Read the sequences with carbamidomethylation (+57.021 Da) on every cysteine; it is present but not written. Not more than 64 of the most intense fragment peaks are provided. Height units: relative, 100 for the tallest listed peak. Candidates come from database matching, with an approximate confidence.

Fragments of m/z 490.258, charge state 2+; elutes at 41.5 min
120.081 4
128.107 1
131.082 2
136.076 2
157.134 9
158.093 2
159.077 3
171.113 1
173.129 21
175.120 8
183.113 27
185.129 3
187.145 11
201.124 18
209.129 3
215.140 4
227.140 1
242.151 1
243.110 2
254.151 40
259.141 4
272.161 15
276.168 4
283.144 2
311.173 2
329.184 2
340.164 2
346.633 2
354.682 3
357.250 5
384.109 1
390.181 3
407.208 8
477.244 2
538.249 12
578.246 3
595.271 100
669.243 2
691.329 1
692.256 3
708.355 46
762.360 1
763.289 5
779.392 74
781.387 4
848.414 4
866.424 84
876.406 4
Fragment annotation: 175.120 y1, 276.168 y2, 407.208 y3, 538.249 y4, 595.271 y5, 708.355 y6, 354.682 y6++, 779.392 y7, 866.424 y8, 201.124 b2, 272.161 b3, 158.093 y1-NH3, 259.141 y2-NH3, 390.181 y3-NH3, 578.246 y5-NH3, 691.329 y6-NH3, 762.360 y7-NH3, 848.414 y8-H2O, 183.113 b2-H2O, 254.151 b3-H2O, 173.129 a2, 131.082 internal-SA-CO, 157.134 internal-AL-CO, 159.077 internal-SA, 171.113 internal-LG, 185.129 internal-AL, 242.151 internal-ALG, 329.184 internal-SALG
First choice: ISALGMMTR
Estimated probability: 99%
Modifications: none | Calculated mass: 978.4991 Da | Taxon: Homo sapiens | Measured neutral mass: 978.501 Da | Residues whose order the peaks leave open: none

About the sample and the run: Sample organism: Homo sapiens. Fragmented using HCD.